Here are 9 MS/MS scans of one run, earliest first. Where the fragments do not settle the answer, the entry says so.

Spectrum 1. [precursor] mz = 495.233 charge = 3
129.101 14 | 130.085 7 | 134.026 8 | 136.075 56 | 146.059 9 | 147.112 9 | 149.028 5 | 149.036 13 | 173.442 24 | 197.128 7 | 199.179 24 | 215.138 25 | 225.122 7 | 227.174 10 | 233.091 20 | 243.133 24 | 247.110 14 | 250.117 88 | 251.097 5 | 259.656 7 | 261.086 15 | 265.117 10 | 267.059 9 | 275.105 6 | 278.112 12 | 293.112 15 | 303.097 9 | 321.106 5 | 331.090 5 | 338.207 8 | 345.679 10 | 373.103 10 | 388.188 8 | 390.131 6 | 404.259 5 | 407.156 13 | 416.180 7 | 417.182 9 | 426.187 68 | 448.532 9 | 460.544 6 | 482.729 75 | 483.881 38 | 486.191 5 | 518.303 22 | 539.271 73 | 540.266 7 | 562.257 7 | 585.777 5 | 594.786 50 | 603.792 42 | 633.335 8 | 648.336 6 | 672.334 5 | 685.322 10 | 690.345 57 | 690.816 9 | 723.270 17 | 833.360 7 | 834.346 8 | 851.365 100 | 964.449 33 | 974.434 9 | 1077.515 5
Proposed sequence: NYELLC[+58.0055]GDNTRK
Match probability: 99%
Peak identities: 129.101: y1-H2O, 130.085: y1-NH3, 136.075: imm Y, 147.112: y1, 199.179: internal LL-CO, 215.138: internal EL-CO, 225.122: internal EL-H2O, 227.174: internal LL, 243.133: internal EL, 247.110: internal LC[+58.0055]-CO, 250.117: a2, 259.656: y4 2+, 261.086: b2-NH3, 265.117: internal YE-CO, 275.105: internal LC[+58.0055], 278.112: b2, 293.112: internal YE, 345.679: y6 2+, 388.188: internal LLC[+58.0055], 390.131: b3-NH3, 404.259: y3, 407.156: b3, 417.182: y7-H2O 2+, 426.187: y7 2+, 482.729: y8 2+, 518.303: y4, 539.271: y9 2+, 594.786: y10-H2O 2+, 603.792: y10 2+, 672.334: y6-H2O, 685.322: y11 2+, 690.345: y6, 851.365: b7, 964.449: y8

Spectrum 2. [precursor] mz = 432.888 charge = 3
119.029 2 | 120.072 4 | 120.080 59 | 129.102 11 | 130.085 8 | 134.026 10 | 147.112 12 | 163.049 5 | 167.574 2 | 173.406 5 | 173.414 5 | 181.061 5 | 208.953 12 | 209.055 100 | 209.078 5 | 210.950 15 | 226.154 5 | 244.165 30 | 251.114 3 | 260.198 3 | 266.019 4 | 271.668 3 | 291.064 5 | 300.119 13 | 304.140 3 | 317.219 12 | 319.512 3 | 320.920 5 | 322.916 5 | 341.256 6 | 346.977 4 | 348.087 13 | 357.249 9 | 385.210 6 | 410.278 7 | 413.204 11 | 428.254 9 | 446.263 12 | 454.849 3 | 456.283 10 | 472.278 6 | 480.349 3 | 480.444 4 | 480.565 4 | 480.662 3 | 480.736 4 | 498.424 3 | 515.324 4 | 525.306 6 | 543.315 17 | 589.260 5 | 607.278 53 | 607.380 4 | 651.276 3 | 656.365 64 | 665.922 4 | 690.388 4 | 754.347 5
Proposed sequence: KVLDSFC[+58.0055]EGLK
Match probability: 99%
Peak identities: 120.080: imm F, 129.102: y1-H2O, 130.085: y1-NH3, 147.112: y1, 260.198: y2, 304.140: y5 2+, 317.219: y3, 341.256: b3, 348.087: internal C[+58.0055]EG, 428.254: y4-H2O, 446.263: y4, 456.283: b4, 515.324: a5, 525.306: b5-H2O, 543.315: b5, 607.278: y5, 690.388: b6, 754.347: y6

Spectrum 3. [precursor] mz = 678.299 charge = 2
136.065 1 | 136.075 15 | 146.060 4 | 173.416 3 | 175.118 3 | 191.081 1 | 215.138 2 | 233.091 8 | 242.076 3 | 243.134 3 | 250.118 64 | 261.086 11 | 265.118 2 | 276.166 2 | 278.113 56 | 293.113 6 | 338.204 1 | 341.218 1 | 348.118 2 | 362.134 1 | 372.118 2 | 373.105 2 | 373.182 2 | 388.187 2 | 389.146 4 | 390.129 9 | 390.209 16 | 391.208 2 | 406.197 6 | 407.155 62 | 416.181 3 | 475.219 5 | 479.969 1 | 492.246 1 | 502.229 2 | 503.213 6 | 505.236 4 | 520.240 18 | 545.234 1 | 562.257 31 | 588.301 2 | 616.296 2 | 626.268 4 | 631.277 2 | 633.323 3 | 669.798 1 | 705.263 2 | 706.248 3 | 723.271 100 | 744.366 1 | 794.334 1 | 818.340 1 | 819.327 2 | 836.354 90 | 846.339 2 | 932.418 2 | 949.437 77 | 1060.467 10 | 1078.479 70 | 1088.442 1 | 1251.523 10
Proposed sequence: NYELLC[+58.0055]GDNTR
Match probability: 99%
Peak identities: 136.075: imm Y, 175.118: y1, 215.138: internal EL-CO, 243.134: internal EL, 250.118: a2, 261.086: b2-NH3, 265.118: internal YE-CO, 276.166: y2, 278.113: b2, 293.113: internal YE, 362.134: y6 2+, 373.182: y3-NH3, 388.187: internal LLC[+58.0055], 389.146: b3-H2O, 390.129: b3-NH3, 390.209: y3, 406.197: internal YEL, 407.155: b3, 475.219: y8 2+, 492.246: a4, 502.229: b4-H2O, 503.213: b4-NH3, 505.236: y4, 520.240: b4, 545.234: y5-NH3, 562.257: y5, 616.296: b5-NH3, 633.323: b5, 705.263: y6-H2O, 706.248: y6-NH3, 723.271: y6, 794.334: b6, 818.340: y7-H2O, 819.327: y7-NH3, 836.354: y7, 932.418: y8-NH3, 949.437: y8, 1060.467: y9-H2O, 1078.479: y9

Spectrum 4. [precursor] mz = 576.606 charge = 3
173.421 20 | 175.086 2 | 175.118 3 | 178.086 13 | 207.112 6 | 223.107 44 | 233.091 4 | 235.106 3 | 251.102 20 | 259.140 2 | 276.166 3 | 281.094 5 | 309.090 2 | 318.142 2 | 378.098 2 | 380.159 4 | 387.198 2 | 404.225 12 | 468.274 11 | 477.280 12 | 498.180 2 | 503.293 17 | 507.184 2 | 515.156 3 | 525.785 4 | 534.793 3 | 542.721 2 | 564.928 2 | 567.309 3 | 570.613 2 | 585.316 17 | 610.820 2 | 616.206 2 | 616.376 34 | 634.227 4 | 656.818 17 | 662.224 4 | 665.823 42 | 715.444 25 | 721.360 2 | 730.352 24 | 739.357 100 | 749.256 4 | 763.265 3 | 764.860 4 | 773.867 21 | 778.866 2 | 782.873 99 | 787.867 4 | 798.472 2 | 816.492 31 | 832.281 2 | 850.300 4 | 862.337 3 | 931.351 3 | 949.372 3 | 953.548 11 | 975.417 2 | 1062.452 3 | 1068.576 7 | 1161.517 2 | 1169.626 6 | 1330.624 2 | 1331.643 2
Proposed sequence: YSFC[+58.0055]TDHTVLVQTR
Match probability: 99%
Peak identities: 175.118: y1, 207.112: internal SF-CO, 223.107: a2, 233.091: b2-H2O, 235.106: internal SF, 251.102: b2, 259.140: y2-NH3, 276.166: y2, 281.094: internal FC[+58.0055]-CO, 309.090: internal FC[+58.0055], 378.098: internal C[+58.0055]TD, 380.159: b3-H2O, 387.198: y3-NH3, 404.225: y3, 468.274: y8-H2O 2+, 477.280: y8 2+, 498.180: b8-H2O 2+, 503.293: y4, 507.184: b8 2+, 515.156: internal C[+58.0055]TDH, 525.785: y9-H2O 2+, 534.793: y9 2+, 585.316: y10 2+, 616.376: y5, 656.818: y11-H2O 2+, 665.823: y11 2+, 715.444: y6, 730.352: y12-H2O 2+, 739.357: y12 2+, 773.867: y13-H2O 2+, 782.873: y13 2+, 816.492: y7, 953.548: y8, 1068.576: y9, 1169.626: y10

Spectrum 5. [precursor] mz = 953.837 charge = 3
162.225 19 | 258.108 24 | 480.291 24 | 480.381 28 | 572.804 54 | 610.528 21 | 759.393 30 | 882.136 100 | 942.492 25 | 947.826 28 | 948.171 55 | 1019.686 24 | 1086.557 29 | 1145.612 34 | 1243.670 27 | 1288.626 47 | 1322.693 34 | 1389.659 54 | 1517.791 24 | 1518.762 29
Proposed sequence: NTPEKGYLAVAVVKTSDANINWNNLK
Match probability: 90%
Peak identities: 572.804: b11 2+, 759.393: y13 2+, 882.136: y24 3+, 947.826: prec-H2O 3+, 948.171: prec-NH3 3+, 1086.557: y9, 1145.612: y21 2+, 1243.670: b12, 1288.626: y11, 1322.693: y24 2+, 1389.659: y12, 1517.791: y13

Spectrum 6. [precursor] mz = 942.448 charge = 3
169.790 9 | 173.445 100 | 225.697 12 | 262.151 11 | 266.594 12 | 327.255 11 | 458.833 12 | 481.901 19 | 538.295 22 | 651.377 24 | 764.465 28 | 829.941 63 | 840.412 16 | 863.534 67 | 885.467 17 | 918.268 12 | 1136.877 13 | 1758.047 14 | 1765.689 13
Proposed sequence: GC[+58.0055]YTVDNEVQPSGPEDNVVIIYLSR
Match probability: 90%
Peak identities: 262.151: y2, 538.295: y4, 651.377: y5, 764.465: y6, 829.941: y15 2+, 863.534: y7, 885.467: y16-NH3 2+

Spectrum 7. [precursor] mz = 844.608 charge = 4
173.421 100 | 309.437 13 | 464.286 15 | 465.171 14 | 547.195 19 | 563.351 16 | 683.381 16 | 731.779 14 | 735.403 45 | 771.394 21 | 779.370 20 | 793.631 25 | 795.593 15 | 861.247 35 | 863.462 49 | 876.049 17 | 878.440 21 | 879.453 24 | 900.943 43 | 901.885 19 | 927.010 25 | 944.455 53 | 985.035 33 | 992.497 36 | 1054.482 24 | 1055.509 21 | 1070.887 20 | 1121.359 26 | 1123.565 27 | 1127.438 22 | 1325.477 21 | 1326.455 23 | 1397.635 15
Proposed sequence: C[+58.0055]AC[+58.0055]SNHEPYFGYSGAFKC[+58.0055]LMEGAGDVAFVK
Match probability: 90%
Peak identities: 464.286: y4, 563.351: y5, 735.403: y7, 861.247: b7, 863.462: y9, 900.943: y17 2+, 944.455: y18 2+, 992.497: y10, 1054.482: y20 2+, 1121.359: b9, 1123.565: y11, 1325.477: b11, 1397.635: y13

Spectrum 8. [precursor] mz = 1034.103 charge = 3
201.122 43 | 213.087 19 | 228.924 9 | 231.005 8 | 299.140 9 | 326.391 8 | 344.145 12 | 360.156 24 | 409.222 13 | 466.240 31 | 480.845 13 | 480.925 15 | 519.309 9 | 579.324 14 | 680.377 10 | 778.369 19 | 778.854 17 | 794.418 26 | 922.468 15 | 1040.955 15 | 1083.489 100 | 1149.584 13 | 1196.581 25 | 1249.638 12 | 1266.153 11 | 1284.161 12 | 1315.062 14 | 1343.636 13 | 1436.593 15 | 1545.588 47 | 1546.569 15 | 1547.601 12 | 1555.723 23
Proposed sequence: DIDEC[+58.0055]ESGIHNC[+58.0055]LPDFIC[+58.0055]QNTLGSFR
Match probability: 99%
Peak identities: 201.122: a2, 213.087: internal PD, 344.145: b3, 360.156: internal PDF, 409.222: y3, 466.240: y4, 579.324: y5, 680.377: y6, 778.369: y13 2+, 794.418: y7, 922.468: y8, 1040.955: y17 2+, 1083.489: y9, 1196.581: y10, 1343.636: y11, 1436.593: y24 2+, 1545.588: b13, 1555.723: y13

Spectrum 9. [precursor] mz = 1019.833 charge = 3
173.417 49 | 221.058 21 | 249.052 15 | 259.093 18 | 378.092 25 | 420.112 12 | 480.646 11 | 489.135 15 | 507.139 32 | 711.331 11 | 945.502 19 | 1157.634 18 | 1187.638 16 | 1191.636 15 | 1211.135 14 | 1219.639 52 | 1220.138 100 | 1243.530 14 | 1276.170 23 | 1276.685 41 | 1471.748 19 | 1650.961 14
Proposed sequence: SC[+58.0055]EELGNM[+15.9949]VQELSGLHVLVNQLSENLK
Match probability: 60%
Peak identities: 221.058: a2, 249.052: b2, 259.093: internal EE, 378.092: b3, 489.135: b4-H2O, 507.139: b4, 945.502: y8, 1157.634: y10, 1187.638: y22-CH4SO 2+, 1211.135: y22-NH3 2+, 1219.639: y22 2+, 1220.138: y22 2+ isotope, 1276.170: y23 2+

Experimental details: Sample organism: Homo sapiens. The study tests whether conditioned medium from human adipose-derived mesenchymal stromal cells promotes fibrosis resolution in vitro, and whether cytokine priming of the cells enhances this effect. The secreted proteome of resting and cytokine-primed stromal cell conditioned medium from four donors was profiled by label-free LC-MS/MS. Conditions of this sample: strain: adipose-derived mesenchymal stromal cells; material: conditioned medium; treatment: none (resting); extract: proteins retained on 3 kDa filter. Enzyme: trypsin. Instrument of acquisition: Orbitrap Fusion.